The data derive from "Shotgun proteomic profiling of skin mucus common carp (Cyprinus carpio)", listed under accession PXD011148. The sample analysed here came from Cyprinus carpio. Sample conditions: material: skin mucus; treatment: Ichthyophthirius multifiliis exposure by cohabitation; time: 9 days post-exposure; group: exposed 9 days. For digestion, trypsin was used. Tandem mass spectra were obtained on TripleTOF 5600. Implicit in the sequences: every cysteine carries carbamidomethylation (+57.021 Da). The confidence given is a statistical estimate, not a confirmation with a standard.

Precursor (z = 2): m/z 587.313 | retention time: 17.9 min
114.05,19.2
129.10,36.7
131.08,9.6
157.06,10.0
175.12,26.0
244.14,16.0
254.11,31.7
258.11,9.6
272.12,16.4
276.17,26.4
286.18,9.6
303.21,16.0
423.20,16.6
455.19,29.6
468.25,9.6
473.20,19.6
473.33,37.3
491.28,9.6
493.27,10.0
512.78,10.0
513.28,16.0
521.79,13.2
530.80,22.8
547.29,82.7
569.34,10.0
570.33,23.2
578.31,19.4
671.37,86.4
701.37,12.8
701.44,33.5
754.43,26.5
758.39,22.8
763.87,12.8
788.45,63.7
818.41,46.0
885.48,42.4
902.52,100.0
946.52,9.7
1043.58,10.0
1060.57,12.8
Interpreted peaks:
  175.12 y1 +R
  303.21 y2 +K
  701.44 y6
  788.45 y7 +S
  902.52 y8 +N
  1060.57 y10 +GT
  530.80 y10++
  114.05 b1 +[+42.0106]-A
  272.12 b3 +GT
  473.20 b5 +NS
  286.18 y2-NH3
  570.33 y5-H2O
  885.48 y8-NH3
  493.27 y9-H2O++
  521.79 y10-H2O++
  254.11 b3-H2O
  455.19 b5-H2O
  578.31 parent-H2O++
Call: [+42.0106]-AGTNSIDAVKR - almost certain, 99%
Calculated mass: 1172.6150 Da
Intensity explained: 49%
Bond coverage: 6 of 10
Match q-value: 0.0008
Organism: Cyprinus carpio
Neutral mass: 1172.611 Da